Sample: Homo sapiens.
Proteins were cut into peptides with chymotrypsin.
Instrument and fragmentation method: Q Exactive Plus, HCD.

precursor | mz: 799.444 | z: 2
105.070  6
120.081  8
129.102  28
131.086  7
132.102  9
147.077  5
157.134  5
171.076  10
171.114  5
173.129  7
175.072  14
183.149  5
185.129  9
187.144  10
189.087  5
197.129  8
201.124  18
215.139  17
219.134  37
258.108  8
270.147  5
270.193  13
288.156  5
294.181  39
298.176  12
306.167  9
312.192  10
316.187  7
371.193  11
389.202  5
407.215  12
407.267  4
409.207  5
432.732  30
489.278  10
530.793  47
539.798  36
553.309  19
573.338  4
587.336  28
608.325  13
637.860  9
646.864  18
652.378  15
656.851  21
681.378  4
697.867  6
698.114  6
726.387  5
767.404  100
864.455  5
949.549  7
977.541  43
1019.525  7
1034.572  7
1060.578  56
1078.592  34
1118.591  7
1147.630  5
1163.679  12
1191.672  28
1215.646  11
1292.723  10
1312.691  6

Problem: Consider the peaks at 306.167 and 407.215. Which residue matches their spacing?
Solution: The gap equals 101.048 and corresponds to threonine (T), which has a residue mass of 101.048.

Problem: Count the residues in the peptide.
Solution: Its length is 15 residues.

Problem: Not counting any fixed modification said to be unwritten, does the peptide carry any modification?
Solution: No, none to report.

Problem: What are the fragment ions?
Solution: y1 (132.102), SS-28 internal (147.077), TS-18 internal (171.076), SS internal (175.072), LT-28 internal (187.144), TS internal (189.087), LT-18 internal (197.129), y2-18 (201.124), LT internal (215.139), y2 (219.134), b2 (270.193), y3-18 (288.156), PLT-18 internal (294.181), TIT-18 internal (298.176), y3 (306.167), PLT internal (312.192), TIT internal (316.187), y4-18 (389.202), y4 (407.215), b8^2+ (432.732), b9^2+ (489.278), b10-18^2+ (530.793), b10^2+ (539.798), b5 (553.309), b11-18^2+ (587.336), b12-18^2+ (637.860), b12^2+ (646.864), b6 (652.378), b13-18^2+ (681.378), b7 (767.404), b8 (864.455), a9 (949.549), b9 (977.541), b10-18 (1060.578), b10 (1078.592), a11 (1163.679), b11 (1191.672), b12 (1292.723)

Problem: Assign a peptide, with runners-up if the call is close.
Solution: RIPADVDPLTITSSL (0.99)

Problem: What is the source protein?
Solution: Alpha-crystallin B chain (CRYAB, P02511), residues 123 to 137.

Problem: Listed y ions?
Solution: y1, y2, y3 and y4.

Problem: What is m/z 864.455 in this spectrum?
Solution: m/z: 864.455 | Ion: b8 | Description: the first 8 residues (RIPADVDP), charge 1+

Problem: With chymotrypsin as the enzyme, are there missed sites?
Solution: 1 left uncut: after L9.